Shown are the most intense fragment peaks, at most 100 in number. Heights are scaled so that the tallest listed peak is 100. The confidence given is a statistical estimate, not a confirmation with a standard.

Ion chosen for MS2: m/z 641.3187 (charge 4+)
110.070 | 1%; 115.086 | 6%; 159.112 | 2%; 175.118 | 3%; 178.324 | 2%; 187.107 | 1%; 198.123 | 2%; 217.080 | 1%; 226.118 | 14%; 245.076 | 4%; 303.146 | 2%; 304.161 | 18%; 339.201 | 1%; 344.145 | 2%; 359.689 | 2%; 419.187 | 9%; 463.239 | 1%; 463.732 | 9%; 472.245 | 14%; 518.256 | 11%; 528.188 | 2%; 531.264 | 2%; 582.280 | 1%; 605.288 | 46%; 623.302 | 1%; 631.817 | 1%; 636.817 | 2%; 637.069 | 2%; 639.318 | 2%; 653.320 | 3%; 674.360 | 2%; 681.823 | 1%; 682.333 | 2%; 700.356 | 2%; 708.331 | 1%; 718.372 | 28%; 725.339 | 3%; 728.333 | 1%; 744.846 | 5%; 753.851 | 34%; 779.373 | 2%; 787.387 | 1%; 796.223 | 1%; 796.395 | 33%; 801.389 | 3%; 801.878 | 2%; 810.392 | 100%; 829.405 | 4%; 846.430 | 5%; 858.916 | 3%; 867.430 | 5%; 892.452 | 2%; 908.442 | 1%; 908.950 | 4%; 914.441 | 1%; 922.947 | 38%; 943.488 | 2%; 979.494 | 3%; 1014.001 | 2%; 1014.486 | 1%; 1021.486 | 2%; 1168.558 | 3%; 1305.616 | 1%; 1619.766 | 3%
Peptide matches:
1. DEVLNHAIEFHGSGIPQLSVDER [99%]
PTMs: none | Theoretical neutral mass: 2561.2510 Da | Precursor error: -2.1 ppm | Bonds covered: 19 of 22 | Measured neutral mass: 2561.246 Da
Peak annotations:
175.118,y1
304.161,y2
419.187,y3
518.256,y4
605.288,y5
303.146,y5^2
718.372,y6
359.689,y6^2
846.430,y7
943.488,y8
472.245,y8^2
245.076,b2
344.145,b3
708.331,b6
779.373,b7
892.452,b8
1021.486,b9
1168.558,b10
1305.616,b11
653.320,b11^2
681.823,b12^2
725.339,b13^2
753.851,b14^2
1619.766,b15
810.392,b15^2
858.916,b16^2
922.947,b17^2
979.494,b18^2
682.333,b19^3
700.356,y6-H2O
829.405,y7-NH3
463.239,y8-H2O^2
463.732,y8-NH3^2
744.846,b14-H2O^2
801.389,b15-H2O^2
801.878,b15-NH3^2
914.441,b17-NH3^2
1014.001,b19-H2O^2
1014.486,b19-NH3^2
217.080,a2
636.817,precursor-H2O^4
159.112,internal SV-CO
187.107,internal SV
198.123,internal PQ-CO
226.118,internal PQ
339.201,internal IPQ
110.070,immonium H
637.069,precursor-H2O^4 isotope

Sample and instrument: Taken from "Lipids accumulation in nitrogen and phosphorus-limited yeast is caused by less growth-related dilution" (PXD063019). The study covers Yarrowia lipolytica and Rhodotorula toruloides. Experimental condition: strain: IFO0880; material: cells; method: label-free data-dependent acquisition, Orbitrap Fusion Lumos. Protease used: trypsin. Fragmentation technique: HCD.